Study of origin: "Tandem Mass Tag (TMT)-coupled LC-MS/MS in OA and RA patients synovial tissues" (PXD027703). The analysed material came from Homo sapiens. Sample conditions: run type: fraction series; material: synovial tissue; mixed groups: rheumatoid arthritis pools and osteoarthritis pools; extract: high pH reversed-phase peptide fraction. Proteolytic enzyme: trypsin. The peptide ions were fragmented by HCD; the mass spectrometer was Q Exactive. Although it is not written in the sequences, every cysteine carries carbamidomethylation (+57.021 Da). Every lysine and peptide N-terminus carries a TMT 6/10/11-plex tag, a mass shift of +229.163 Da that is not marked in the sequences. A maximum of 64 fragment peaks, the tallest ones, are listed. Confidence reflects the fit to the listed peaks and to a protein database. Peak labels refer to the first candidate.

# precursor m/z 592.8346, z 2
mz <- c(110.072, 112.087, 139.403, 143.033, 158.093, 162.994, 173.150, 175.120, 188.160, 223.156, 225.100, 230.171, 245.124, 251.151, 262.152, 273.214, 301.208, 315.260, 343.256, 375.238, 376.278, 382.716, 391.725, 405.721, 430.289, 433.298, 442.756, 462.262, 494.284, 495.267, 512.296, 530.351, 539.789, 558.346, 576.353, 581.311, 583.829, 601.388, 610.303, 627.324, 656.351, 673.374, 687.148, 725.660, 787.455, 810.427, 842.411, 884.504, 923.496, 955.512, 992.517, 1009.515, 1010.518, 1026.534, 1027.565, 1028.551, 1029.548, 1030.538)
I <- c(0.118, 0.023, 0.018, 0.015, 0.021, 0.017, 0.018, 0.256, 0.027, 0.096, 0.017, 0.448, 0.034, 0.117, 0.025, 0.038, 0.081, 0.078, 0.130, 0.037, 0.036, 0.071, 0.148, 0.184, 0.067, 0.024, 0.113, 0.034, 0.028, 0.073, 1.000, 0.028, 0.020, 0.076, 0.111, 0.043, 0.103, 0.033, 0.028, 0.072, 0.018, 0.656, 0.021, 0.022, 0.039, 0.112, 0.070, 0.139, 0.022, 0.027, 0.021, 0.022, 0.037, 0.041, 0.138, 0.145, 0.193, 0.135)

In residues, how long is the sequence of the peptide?
A total of 8 residues.

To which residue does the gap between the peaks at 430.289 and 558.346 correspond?
The separation is 128.057, consistent with glutamine (Q) at residue mass 128.059.

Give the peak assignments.
y1 +R (175.120), y2 +S (262.152), y3 +I (375.238), y4 +H (512.296), y5 +N[Deamidated] (627.324), y7 +SQ (842.411), b1 +L (343.256), b2 +S (430.289), b3 +Q (558.346), b4 +N[Deamidated] (673.374), b5 +H (810.427), b5 2+ (405.721), b6 2+ +I (462.262), y1-NH3 (158.093), y2-NH3 (245.124), y4-H2O (494.284), y4-NH3 (495.267), y5-NH3 (610.303), b4-NH3 (656.351), a1 (315.260), a3 (530.351), parent-H2O 2+ (583.829), internal HI-CO (223.156), internal HI (251.151), immonium H (110.072), immonium R-NH3 (112.087), intact tag (230.171)

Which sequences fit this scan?
LSQN[Deamidated]HISR
Assignment confidence: 99%